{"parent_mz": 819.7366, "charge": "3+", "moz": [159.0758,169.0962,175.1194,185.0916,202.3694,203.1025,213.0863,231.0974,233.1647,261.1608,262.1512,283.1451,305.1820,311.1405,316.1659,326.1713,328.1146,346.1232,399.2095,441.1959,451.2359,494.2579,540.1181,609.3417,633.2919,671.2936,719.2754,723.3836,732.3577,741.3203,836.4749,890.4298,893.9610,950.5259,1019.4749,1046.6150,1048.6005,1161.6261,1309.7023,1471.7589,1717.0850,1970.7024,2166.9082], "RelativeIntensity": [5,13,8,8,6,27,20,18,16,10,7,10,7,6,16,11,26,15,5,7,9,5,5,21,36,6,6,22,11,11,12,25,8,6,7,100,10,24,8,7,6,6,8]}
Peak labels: {"y1+ +R": 175.1194, "y3+ +SH": 399.2095, "y5+ +PI": 609.3417, "y5++": 305.1820, "y6+ +N": 723.3836, "y7+ +I": 836.4749, "y9+ +PL": 1046.6150, "y10+ +D": 1161.6261, "y12+ +YF": 1471.7589, "y15++ +PAF": 893.9610, "y16++ +L": 950.5259, "b2+ +TE": 231.0974, "b3+ +D": 346.1232, "b6+ +PDL": 671.2936, "b2-H2O+": 213.0863, "b3-H2O+": 328.1146, "a2+": 203.1025, "int. PA": 169.0962, "int. FY-CO": 283.1451, "int. FY": 311.1405, "int. PAF": 316.1659, "int. PDL": 326.1713, "int. DPDL": 441.1959, "int. PDLPA": 494.2579, "int. PAFYFD": 741.3203}
Match: TEDPDLPAFYFDPLINPISHR (prob. 0.90)
Modifications: none; Calculated mass: 2456.2012 Da; Precursor error: -5.4 ppm; Intensity explained: 68%; Cleavages seen: 12 of 20; Taxon: Homo sapiens; Measured neutral mass: 2456.188 Da; Order taken from the database: T1-E2, P4-D5, P7-F9, Y10-F11, P13-L14, P17-I18, S19-H20

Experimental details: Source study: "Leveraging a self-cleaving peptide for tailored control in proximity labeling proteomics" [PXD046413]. The specimen is from Homo sapiens. Digestion protease: trypsin. Mass spectrometer: Q Exactive HF. The peak lists were processed by MaxQuant, which moves fragments of known charge to their 1+ m/z.